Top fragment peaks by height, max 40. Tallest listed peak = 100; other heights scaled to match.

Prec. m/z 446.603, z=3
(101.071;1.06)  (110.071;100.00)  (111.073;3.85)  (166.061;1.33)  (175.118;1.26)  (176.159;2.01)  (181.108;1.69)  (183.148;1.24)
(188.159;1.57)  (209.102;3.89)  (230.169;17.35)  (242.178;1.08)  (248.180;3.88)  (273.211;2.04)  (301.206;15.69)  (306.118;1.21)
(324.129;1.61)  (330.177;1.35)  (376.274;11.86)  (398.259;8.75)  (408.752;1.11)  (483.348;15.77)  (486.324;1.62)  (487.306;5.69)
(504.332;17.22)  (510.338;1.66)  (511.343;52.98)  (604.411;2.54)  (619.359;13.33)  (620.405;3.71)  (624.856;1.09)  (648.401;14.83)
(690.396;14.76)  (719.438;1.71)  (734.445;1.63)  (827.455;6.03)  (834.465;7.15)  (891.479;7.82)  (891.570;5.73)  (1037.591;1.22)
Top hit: (tmt)-APIHADQK(tmt), 99%
Mods: a TMT 6/10/11-plex tag on the N-terminus and a TMT 6/10/11-plex tag on K8
Calculated mass: 1336.7869 Da
Share of listed intensity explained: 90%
Bond coverage: 7 of 7
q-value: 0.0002
Protein match: MIF4G domain-containing protein (NEMVEDRAFT_v1g242776, A7S4D1)
Position in protein: 30-37
Protein's organism: Nematostella vectensis
Neutral mass: 1336.787 Da
Marked peaks: H immonium (110.071), b3 (511.343), intact tag (230.169), y2 (504.332), a3 (483.348), b1 (301.206), b4 (648.401), y4 (690.396), y3 (619.359), y1 (376.274), b2 (398.259), b6 (834.465), y5 (827.455), y2-NH3 (487.306), int HA (209.102), H immonium M+1 (111.073), a4 (620.405), a1 (273.211), b5 (719.438), int HA-CO (181.108), y2-H2O (486.324), int HAD (324.129), y7 (1037.591), Q immonium (101.071)

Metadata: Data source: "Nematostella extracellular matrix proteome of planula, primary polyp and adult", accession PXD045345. Sample origin: Nematostella vectensis. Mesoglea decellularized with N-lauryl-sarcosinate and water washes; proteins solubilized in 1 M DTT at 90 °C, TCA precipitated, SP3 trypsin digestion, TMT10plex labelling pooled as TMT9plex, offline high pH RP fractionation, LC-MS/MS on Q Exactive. Sample conditions: material: decellularized mesoglea (extracellular matrix). The peptides come from proteins digested with trypsin. Instrument = Q Exactive.